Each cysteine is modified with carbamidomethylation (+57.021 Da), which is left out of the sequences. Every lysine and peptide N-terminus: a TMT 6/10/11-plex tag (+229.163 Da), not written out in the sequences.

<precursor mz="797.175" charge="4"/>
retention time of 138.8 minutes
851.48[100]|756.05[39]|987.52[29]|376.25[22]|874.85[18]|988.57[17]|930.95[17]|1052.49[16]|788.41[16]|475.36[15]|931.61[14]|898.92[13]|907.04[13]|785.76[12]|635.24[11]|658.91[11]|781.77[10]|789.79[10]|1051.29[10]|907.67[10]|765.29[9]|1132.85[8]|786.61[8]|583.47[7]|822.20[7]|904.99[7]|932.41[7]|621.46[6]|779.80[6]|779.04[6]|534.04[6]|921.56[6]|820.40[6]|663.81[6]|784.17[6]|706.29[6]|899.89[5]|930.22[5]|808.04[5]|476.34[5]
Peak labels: 376.25 is y1 +K; 475.36 is y2 +V; 635.24 is y3 +C; 706.29 is y4 +A; 820.40 is y5 +N; 921.56 is y6 +T; 930.95 is b12²⁺; 987.52 is b13²⁺ +I; 476.34 is y2 13C
Likeliest peptide: TDFKPEDENNVLIQYTNACVK
Certainty: very strong
Modifications: only the fixed ones; Elemental formula: C132[13C]12H228N31[15N]3O44S; Monoisotopic mass: 3184.6683 Da; Bond coverage: 8 of 20; Neutral mass: 3184.671 Da

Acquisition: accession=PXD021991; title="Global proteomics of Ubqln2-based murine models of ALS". Species in the dataset: Homo sapiens and Mus musculus. Sample conditions: material: hippocampus; tmt channels: Ubqln2 knockout and wild type littermates mixed; method: TMT10-plex SPS-MS3, Orbitrap Fusion; fraction: 7. Proteins were subjected to digestion with trypsin. How were the ions fragmented? By CID. Fragment masses are of low resolution, good to about 0.5 m/z.